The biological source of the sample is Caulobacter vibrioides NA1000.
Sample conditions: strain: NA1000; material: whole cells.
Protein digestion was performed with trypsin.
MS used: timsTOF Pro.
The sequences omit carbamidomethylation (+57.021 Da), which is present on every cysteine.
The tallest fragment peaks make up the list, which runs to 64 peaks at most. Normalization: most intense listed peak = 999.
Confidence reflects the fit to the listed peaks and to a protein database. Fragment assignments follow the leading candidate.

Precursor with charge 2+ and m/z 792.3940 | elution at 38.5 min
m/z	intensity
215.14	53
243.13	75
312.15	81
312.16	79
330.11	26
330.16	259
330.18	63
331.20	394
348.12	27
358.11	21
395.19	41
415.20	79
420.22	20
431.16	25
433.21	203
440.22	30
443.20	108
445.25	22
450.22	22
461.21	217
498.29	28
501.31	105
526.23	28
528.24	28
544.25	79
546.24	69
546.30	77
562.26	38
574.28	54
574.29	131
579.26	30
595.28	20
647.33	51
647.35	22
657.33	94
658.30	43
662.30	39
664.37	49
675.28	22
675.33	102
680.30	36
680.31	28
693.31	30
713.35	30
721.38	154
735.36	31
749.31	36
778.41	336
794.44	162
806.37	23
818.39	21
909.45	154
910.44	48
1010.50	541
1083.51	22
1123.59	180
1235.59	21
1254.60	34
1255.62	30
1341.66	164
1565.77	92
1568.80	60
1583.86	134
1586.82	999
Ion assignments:
- y3 +PSK, 331.20
- y5 +GL, 501.31
- y6 +Y, 664.37
- y7 +G, 721.38
- y8 +G, 778.41
- y9 +M, 909.45
- y10 +T, 1010.50
- y11 +I, 1123.59
- y12 +M, 1254.60
- y13 +S, 1341.66
- b2 +IE, 243.13
- b3 +S, 330.16
- b4 +M, 461.21
- b5 +I, 574.29
- b6 +T, 675.33
- b7 +M, 806.37
- y6-NH3, 647.33
- b3-H2O, 312.15
- b4-H2O, 443.20
- b6-H2O, 657.33
- b12-H2O, 1235.59
- a2, 215.14
- a4, 433.21
- a5, 546.30
- int. ESM, 348.12
First choice: IESMITMGGYGLPSK (confident)
Modified residues: none
Formula: C69H114N16O22S2
Error: -0.0 ppm
Intensity explained: 58%
Taxon: Caulobacter vibrioides
Stretches of unproven order: I1-E2, G11-L12, P13-K15